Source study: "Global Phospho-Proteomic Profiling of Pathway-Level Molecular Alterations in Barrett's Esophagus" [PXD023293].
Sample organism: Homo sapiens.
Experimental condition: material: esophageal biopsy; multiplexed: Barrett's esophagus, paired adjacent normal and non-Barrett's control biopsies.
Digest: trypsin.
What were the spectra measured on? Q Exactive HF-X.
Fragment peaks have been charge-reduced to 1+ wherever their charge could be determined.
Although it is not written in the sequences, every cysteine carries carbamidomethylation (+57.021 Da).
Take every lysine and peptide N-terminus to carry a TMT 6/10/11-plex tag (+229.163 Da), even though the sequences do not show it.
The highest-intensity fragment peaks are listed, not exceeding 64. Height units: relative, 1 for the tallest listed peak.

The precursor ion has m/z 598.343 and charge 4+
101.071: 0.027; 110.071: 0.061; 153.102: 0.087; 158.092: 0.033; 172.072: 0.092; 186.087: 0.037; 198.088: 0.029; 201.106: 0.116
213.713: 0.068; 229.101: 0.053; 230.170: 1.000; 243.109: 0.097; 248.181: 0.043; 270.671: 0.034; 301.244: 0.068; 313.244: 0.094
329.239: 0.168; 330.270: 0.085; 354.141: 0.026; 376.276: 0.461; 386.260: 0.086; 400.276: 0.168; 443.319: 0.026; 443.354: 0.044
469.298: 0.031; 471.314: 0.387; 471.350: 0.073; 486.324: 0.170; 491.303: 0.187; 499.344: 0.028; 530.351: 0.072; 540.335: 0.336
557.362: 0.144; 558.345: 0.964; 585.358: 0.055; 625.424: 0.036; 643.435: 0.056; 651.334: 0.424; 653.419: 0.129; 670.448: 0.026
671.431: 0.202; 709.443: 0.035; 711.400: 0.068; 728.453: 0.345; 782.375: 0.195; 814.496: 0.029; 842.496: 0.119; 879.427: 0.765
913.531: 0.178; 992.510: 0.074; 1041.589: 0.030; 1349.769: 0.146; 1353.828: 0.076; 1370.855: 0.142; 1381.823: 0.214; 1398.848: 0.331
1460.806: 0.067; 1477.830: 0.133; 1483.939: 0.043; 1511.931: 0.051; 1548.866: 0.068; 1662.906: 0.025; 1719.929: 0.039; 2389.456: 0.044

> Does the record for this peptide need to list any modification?
No modification to report.

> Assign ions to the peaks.
230.170 → tag ion
558.345 → b4
879.427 → y5
376.276 → y1
651.334 → y3
471.314 → b3
728.453 → b6
540.335 → b4-H2O
1398.848 → b10
1381.823 → b10-NH3
671.431 → b5
782.375 → y4
491.303 → y2
913.531 → b8
486.324 → QK internal
400.276 → b2
329.239 → b1
1349.769 → y7
557.362 → AQK internal
1370.855 → a10
1477.830 → y8
653.419 → b5-H2O
842.496 → b7
201.106 → PM-CO internal
243.109 → GNA internal
172.072 → GN internal
992.510 → y6
471.350 → KL internal
530.351 → a4
301.244 → a1
1548.866 → y9
1460.806 → y8-NH3
643.435 → a5
229.101 → PM internal
1511.931 → b11
443.354 → KL-CO internal
1483.939 → a11
1719.929 → y11
186.087 → NA internal
158.092 → NA-CO internal
1041.589 → b9
814.496 → a7
101.071 → Q immonium
670.448 → AQKL internal
443.319 → a3
1662.906 → y10

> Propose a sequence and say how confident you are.
VAASIGNAQKLPMCDK (confidence 0.99)